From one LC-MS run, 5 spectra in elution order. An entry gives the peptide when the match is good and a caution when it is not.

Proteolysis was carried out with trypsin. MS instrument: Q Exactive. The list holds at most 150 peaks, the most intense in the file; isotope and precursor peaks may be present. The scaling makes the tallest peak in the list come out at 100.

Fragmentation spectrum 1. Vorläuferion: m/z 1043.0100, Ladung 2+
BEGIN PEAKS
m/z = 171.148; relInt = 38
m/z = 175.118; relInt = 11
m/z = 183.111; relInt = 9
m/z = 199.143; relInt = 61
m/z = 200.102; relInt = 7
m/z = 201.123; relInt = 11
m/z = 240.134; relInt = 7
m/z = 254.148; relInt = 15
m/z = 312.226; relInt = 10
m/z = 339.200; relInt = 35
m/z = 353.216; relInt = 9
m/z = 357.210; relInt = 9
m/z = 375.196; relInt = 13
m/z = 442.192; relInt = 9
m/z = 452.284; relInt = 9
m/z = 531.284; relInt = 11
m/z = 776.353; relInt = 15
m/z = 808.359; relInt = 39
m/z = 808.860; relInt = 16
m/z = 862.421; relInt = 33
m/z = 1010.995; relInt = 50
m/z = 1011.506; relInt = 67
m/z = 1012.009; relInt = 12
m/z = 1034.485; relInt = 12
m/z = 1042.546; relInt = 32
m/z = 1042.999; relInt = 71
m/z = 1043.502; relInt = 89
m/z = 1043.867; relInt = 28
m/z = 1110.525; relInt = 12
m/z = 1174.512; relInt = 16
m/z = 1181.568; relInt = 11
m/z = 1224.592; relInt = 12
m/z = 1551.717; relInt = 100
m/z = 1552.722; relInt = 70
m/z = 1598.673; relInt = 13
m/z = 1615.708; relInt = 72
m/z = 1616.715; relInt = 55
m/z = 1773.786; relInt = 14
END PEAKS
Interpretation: VVISAPSADAPMFVM(ox)GVNNK + a sodium ion in place of a proton (+21.982 Da) (site open)
Reliability: unlikely
Not ruled out: VVISAPSADAPM(ox)FVMGVNNK and a sodium ion in place of a proton (+21.982 Da), position not fixed by the fragments (unlikely)
The peaks do not settle the modification site.
Fragment matches, taking the likeliest candidate:
375.196,y3 +NNK
531.284,y5 +GV
1615.708,y15
808.359,y15^2
1773.786,y17 +SA
199.143,b2 +VV
312.226,b3 +I
862.421,b9
1551.717,y15-CH4SO
1598.673,y15-NH3
452.284,b5-H2O
171.148,a2
1034.485,p-NH3^2
1042.999,p^2
183.111,int IS-H2O
201.123,int IS
808.860,y15^2 13C
1043.502,p^2 13C
1552.722,y15-CH4SO 13C
1616.715,y15 13C

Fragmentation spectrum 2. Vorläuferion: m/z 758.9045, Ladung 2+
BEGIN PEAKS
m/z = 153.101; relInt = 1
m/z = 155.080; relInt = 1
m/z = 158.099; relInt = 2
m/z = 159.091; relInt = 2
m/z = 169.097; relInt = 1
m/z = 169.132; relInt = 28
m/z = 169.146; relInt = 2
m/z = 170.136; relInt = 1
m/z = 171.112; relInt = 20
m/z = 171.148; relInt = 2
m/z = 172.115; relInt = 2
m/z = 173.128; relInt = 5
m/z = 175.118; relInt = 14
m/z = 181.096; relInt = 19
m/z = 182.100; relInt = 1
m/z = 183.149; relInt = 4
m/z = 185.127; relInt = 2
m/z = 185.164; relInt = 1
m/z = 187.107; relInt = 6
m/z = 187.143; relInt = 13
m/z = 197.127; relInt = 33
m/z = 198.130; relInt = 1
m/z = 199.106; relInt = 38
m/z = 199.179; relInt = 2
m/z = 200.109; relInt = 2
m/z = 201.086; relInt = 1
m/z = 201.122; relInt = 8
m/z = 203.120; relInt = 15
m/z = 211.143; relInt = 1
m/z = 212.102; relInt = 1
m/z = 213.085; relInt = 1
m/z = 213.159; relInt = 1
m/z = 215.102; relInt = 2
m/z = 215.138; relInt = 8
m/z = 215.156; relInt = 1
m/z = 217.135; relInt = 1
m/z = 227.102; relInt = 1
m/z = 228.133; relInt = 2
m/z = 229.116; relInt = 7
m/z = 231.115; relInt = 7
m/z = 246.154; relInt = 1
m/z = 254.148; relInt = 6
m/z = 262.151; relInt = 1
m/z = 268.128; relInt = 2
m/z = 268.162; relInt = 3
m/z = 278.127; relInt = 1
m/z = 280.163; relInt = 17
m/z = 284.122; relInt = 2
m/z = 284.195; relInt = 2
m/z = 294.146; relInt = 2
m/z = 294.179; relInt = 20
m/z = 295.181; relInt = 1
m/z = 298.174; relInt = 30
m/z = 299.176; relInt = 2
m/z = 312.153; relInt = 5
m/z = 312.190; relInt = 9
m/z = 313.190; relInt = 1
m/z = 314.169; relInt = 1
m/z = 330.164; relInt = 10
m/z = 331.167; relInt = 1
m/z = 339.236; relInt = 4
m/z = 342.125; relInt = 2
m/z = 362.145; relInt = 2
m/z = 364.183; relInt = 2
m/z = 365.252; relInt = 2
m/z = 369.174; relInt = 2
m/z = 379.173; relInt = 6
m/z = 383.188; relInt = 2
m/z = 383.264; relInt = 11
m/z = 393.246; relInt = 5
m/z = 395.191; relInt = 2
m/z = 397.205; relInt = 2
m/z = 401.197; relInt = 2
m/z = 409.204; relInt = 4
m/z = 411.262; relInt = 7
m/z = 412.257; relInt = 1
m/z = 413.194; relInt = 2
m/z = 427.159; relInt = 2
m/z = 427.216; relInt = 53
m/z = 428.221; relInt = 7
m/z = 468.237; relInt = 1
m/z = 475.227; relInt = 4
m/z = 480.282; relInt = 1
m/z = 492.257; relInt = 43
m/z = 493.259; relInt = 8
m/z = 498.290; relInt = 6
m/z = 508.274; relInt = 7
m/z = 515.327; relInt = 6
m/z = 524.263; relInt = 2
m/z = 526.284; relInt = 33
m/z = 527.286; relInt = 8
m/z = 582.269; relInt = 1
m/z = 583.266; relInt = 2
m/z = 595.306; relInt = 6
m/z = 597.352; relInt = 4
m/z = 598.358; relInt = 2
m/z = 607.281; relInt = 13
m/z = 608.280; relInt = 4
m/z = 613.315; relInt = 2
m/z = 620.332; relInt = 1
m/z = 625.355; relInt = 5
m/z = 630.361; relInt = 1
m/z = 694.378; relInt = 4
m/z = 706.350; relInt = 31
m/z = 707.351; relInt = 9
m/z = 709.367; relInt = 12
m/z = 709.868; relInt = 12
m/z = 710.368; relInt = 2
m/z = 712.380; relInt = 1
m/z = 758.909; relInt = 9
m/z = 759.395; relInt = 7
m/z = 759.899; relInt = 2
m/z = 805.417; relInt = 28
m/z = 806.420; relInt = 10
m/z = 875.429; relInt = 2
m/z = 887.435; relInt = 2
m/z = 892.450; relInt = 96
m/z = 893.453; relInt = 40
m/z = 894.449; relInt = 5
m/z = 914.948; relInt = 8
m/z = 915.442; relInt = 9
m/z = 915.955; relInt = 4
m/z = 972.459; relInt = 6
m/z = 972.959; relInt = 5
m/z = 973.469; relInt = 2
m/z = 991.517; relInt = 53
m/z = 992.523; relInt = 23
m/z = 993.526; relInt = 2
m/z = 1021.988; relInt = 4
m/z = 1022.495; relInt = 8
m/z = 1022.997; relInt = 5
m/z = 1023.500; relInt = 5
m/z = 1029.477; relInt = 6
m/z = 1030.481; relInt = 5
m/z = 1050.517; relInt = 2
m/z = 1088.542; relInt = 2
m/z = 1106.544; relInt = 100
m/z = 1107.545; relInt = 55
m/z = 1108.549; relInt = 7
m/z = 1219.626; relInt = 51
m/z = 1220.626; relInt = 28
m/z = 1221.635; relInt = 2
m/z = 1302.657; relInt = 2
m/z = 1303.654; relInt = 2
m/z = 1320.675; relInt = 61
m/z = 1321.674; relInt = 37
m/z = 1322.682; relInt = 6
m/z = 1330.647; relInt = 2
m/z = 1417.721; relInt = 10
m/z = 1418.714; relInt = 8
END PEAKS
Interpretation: VPTIDVSVVDLTCR
Reliability: confident
Cleavages seen: 13 of 13; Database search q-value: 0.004
Fragment matches:
175.118,y1 +R
278.127,y2 +C
379.173,y3 +T
492.257,y4 +L
607.281,y5 +D
706.350,y6 +V
805.417,y7 +V
892.450,y8 +S
991.517,y9 +V
1106.544,y10 +D
1219.626,y11 +I
1320.675,y12 +T
1417.721,y13 +P
709.367,y13^2
197.127,b2 +VP
298.174,b3 +T
411.262,b4 +I
526.284,b5 +D
625.355,b6 +V
712.380,b7 +S
362.145,y3-NH3
475.227,y4-NH3
875.429,y8-NH3
1088.542,y10-H2O
1302.657,y12-H2O
280.163,b3-H2O
393.246,b4-H2O
508.274,b5-H2O
694.378,b7-H2O
169.132,a2
383.264,a4
498.290,a5
597.352,a6
169.097,int VS-H2O
171.112,int PT-CO
181.096,int PT-H2O
187.107,int VS
187.143,int TI-CO
199.106,int PT
201.122,int ID-CO
215.102,int DV
215.138,int TI
229.116,int ID
294.179,int PTI-H2O
312.153,int TID-H2O
312.190,int PTI
314.169,int VVD
330.164,int TID
401.197,int DVSV
427.216,int PTID
613.315,int PTIDVS
170.136,a2 13C
172.115,int PT-CO 13C
182.100,int PT-H2O 13C
198.130,b2 13C
200.109,int PT 13C
295.181,int PTI-H2O 13C
299.176,b3 13C
313.190,int PTI 13C
331.167,int TID 13C
428.221,int PTID 13C
493.259,y4 13C
527.286,b5 13C
598.358,a6 13C
608.280,y5 13C
707.351,y6 13C
709.868,y13^2 13C
710.368,y13^2 13C2
806.420,y7 13C
893.453,y8 13C
894.449,y8 13C2
992.523,y9 13C
993.526,y9 13C2
1107.545,y10 13C
1108.549,y10 13C2
1220.626,y11 13C
1221.635,y11 13C2
1303.654,y12-H2O 13C
1321.674,y12 13C
1322.682,y12 13C2
1418.714,y13 13C

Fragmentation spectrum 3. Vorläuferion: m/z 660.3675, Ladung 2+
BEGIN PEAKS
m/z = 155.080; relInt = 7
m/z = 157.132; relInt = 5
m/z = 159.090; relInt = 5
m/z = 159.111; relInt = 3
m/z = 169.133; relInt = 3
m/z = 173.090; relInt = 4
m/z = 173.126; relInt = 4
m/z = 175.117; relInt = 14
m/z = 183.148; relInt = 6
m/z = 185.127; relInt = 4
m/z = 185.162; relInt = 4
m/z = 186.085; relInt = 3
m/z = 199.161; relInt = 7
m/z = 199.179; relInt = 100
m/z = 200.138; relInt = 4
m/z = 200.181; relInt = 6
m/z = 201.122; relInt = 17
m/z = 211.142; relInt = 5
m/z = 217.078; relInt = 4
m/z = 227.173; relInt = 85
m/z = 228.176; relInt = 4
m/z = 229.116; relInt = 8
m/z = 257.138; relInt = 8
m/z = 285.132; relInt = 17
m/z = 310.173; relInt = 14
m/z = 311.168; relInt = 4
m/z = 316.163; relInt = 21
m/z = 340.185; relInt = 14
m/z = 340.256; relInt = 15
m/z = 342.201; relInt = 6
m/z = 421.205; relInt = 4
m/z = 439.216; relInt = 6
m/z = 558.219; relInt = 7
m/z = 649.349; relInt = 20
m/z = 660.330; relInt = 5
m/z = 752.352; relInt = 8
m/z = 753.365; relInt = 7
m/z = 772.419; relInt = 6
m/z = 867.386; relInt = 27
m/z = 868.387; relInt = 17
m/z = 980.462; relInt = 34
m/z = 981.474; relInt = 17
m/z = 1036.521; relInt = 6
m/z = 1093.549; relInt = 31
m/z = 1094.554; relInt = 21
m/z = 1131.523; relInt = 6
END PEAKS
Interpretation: IILLDCPLEYK
Reliability: confident
Cleavages seen: 7 of 10; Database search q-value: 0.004
Fragment matches:
310.173,y2 +YK
439.216,y3 +E
649.349,y5 +PL
752.352,y6 +C
867.386,y7 +D
980.462,y8 +L
1093.549,y9 +L
227.173,b2 +II
340.256,b3 +L
421.205,y3-H2O
199.179,a2
183.148,int PL-CO
201.122,int LD-CO
211.142,int PL
229.116,int LD
340.185,int PLE
342.201,int LLD
200.181,a2 13C
228.176,b2 13C
868.387,y7 13C
1094.554,y9 13C

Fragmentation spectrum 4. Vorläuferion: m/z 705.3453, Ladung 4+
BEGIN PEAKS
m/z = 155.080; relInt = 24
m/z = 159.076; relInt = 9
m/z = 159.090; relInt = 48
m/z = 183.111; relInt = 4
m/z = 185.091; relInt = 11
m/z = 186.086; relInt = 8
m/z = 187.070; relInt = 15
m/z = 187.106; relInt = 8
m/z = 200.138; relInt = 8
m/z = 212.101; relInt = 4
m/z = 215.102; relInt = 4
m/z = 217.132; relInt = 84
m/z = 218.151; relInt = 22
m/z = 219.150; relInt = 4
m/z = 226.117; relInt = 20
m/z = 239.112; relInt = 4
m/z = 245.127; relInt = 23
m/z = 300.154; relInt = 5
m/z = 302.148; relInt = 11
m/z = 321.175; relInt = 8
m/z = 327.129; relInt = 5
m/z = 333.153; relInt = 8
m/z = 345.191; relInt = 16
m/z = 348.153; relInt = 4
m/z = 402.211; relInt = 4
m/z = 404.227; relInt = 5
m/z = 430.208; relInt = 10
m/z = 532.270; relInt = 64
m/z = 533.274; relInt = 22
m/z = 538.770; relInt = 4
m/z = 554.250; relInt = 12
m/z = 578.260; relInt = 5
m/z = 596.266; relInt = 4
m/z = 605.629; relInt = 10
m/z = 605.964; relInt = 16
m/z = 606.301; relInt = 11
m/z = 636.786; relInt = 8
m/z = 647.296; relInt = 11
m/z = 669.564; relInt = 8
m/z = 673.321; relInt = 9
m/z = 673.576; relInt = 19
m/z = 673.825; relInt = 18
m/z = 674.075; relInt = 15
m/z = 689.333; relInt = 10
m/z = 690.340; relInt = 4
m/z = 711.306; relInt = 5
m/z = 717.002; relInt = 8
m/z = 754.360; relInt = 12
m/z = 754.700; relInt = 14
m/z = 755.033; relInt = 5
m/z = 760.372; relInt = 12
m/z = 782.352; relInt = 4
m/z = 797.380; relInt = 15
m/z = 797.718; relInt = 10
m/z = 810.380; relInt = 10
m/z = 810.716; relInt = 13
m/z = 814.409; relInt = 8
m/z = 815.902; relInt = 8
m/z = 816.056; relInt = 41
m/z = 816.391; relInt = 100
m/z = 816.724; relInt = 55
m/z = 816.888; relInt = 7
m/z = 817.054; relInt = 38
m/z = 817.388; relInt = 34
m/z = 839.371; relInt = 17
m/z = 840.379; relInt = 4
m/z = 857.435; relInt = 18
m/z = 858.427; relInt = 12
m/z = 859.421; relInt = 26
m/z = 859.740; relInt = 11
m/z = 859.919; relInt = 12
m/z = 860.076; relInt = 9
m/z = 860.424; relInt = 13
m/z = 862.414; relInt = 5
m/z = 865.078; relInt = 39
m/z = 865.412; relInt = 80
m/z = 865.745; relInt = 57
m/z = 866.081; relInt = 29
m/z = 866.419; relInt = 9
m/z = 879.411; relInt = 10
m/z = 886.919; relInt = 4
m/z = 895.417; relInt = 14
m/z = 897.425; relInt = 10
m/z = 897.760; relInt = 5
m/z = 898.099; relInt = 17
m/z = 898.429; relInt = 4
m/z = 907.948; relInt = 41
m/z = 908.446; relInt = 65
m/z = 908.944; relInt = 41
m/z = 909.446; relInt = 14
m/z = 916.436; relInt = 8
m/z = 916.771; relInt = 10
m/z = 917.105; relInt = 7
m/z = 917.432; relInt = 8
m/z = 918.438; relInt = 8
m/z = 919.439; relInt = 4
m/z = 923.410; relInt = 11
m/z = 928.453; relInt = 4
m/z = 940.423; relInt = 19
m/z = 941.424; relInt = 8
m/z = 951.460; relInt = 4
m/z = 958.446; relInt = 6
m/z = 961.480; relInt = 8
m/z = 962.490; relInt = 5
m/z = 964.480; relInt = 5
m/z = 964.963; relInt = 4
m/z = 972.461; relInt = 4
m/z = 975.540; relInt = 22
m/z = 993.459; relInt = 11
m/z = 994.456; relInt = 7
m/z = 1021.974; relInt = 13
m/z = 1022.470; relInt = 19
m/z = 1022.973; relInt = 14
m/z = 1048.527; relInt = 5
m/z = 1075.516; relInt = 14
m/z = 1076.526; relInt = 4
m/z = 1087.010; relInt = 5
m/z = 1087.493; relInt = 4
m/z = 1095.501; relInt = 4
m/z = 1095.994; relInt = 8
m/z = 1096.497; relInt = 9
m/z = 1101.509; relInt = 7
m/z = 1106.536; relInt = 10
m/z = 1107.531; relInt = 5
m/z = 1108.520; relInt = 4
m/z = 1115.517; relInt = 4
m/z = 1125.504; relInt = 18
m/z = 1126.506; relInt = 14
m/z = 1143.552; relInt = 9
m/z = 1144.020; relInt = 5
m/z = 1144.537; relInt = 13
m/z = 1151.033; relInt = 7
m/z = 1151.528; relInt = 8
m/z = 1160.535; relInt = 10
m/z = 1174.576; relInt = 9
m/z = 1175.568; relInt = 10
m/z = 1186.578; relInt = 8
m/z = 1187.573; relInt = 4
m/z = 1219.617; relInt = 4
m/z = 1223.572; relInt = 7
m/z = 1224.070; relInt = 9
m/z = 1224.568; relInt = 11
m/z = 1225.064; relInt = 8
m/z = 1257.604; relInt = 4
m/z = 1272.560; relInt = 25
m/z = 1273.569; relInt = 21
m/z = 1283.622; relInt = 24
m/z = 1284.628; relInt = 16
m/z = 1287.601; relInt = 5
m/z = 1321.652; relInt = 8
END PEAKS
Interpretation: no reliable match

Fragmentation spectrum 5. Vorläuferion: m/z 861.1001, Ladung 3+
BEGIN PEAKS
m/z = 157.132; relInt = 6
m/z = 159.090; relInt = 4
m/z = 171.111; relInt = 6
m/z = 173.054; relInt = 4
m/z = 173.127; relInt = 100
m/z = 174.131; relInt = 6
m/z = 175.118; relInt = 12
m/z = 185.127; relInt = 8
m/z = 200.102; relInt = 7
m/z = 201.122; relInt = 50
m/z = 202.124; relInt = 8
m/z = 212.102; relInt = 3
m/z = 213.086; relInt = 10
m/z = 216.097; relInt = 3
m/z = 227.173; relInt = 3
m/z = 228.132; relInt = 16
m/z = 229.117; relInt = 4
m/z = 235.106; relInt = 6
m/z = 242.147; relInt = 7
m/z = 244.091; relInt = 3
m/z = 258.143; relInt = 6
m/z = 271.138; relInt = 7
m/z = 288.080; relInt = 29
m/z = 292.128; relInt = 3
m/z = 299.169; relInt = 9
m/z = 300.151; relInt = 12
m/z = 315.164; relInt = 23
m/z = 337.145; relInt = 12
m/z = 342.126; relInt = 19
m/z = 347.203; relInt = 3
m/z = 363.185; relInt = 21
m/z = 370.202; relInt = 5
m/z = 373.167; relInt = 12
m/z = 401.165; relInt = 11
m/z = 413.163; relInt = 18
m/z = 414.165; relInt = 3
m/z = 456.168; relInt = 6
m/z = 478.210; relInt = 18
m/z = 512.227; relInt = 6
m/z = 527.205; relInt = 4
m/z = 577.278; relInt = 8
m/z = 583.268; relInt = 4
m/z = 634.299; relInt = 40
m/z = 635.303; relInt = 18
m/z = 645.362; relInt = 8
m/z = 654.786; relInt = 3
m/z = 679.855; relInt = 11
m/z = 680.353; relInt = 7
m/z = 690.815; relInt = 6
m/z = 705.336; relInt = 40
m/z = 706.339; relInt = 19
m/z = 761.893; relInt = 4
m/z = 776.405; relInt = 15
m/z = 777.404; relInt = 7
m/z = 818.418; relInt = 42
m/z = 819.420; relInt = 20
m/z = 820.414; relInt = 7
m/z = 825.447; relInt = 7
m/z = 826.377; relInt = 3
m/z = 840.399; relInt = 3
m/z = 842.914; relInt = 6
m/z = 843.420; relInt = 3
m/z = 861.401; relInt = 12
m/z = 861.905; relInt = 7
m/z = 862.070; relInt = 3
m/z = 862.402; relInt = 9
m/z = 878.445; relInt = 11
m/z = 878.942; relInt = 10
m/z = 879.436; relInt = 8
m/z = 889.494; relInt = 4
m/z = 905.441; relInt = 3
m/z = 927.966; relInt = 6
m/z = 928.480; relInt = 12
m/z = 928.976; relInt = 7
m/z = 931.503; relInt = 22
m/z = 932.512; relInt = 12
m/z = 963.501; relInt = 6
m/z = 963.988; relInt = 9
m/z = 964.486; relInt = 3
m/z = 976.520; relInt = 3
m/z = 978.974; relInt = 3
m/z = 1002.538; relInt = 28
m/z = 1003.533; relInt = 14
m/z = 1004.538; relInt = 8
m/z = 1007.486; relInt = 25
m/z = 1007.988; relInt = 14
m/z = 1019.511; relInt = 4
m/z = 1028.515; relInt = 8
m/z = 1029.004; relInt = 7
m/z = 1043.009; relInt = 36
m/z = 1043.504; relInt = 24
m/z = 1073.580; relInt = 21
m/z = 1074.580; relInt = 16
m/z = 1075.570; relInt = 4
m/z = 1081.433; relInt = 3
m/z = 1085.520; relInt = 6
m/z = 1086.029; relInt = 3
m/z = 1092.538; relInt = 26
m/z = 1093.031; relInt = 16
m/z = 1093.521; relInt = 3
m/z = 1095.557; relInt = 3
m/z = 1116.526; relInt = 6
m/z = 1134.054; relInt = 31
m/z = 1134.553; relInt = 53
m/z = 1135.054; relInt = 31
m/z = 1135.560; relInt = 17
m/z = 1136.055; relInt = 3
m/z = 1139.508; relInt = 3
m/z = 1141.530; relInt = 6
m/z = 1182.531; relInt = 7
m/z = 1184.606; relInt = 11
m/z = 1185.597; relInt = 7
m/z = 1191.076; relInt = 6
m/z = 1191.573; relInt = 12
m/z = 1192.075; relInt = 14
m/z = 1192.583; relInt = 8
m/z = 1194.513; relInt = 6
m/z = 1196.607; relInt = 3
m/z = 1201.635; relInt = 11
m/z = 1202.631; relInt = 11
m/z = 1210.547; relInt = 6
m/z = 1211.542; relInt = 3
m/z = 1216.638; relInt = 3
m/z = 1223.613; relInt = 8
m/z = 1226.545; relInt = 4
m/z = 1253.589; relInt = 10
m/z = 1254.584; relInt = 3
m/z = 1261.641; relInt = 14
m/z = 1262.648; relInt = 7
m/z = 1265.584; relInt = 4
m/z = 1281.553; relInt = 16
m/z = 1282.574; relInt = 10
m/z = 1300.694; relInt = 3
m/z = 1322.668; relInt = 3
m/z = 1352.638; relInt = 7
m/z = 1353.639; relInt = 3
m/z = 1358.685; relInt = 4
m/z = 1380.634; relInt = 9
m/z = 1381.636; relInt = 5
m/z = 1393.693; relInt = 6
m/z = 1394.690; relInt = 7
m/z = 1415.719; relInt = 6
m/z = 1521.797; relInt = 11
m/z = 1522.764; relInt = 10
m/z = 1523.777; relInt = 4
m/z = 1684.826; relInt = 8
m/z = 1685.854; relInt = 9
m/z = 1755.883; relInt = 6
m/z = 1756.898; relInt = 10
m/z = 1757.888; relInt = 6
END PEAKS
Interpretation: not identified